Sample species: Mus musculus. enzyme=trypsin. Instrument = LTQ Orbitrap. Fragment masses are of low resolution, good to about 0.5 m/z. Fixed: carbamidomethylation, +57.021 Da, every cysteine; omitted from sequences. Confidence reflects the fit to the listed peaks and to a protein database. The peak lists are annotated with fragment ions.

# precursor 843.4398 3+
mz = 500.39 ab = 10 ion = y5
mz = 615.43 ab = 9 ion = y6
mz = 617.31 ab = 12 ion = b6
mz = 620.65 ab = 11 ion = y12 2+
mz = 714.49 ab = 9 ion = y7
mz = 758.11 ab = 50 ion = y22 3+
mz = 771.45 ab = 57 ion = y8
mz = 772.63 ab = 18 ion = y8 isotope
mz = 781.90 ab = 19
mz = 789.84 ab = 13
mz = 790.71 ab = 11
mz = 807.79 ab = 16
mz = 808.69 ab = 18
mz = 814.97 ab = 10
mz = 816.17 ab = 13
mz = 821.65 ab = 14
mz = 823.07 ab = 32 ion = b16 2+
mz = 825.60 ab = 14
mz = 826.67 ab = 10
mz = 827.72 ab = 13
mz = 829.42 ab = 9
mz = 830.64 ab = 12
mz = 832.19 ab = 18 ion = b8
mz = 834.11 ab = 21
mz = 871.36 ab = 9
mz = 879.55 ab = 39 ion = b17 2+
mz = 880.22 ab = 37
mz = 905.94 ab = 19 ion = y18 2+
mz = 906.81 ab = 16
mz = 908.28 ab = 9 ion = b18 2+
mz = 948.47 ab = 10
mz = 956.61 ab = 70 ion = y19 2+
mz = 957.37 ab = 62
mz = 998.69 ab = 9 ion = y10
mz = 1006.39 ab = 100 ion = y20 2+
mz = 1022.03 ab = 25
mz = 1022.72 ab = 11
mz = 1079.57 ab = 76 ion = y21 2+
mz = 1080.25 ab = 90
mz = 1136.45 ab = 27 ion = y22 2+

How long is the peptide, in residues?
Length: 25 residues.

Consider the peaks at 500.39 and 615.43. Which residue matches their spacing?
The separation is 115.04, consistent with aspartate (D) at residue mass 115.03.

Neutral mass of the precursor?
Applying (m/z − 1.00728) × 3 yields 2527.298 Da.

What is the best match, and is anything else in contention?
DAALM[Oxidation]VTNDGATILKNIGVDNPAAK, secure, 99%

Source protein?
T-complex protein 1 subunit beta (Cct2, P80314), residues 58 to 82.

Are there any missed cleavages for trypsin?
The chain stayed uncut after K15, which makes 1.

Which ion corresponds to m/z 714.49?
m/z 714.49 = y7; the last 7 residues (VDNPAAK), charge 1+.